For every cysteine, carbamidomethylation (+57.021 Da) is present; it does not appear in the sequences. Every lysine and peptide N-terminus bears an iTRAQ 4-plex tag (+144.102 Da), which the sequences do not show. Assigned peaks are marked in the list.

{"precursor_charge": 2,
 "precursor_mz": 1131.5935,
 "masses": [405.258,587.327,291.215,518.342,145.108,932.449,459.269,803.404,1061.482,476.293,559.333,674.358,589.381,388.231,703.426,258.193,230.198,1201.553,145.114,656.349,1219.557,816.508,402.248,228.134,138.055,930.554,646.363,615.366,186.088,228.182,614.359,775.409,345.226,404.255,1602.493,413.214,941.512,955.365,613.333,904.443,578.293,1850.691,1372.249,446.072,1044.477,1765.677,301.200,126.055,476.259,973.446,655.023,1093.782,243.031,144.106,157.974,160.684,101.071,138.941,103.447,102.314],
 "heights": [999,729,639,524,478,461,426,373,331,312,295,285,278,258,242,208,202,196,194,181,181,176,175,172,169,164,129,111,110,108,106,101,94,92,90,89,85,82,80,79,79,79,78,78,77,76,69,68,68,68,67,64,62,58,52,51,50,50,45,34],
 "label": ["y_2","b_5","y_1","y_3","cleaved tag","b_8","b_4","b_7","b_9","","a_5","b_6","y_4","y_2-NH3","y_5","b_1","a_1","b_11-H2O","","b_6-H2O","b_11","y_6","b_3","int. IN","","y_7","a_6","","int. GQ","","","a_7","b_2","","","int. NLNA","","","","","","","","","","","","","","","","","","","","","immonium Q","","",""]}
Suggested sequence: LSGGQSEEEASINLNAINK
Reliability: 99%
Other contenders: none found
Mods: only the fixed ones
Formula: C89[13C]6H160N26[15N]2O35
Theoretical neutral mass: 2261.1743 Da
Bond coverage: 17 of 18
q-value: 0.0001
Neutral mass: 2261.172 Da
Termini: one end was not made by the enzyme

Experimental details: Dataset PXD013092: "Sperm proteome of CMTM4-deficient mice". The material is from Mus musculus. Experimental condition: material: sperm; itraq mix: Cmtm4 knockout and wild type. Cleavage enzyme: trypsin. Analysis was carried out on Q Exactive.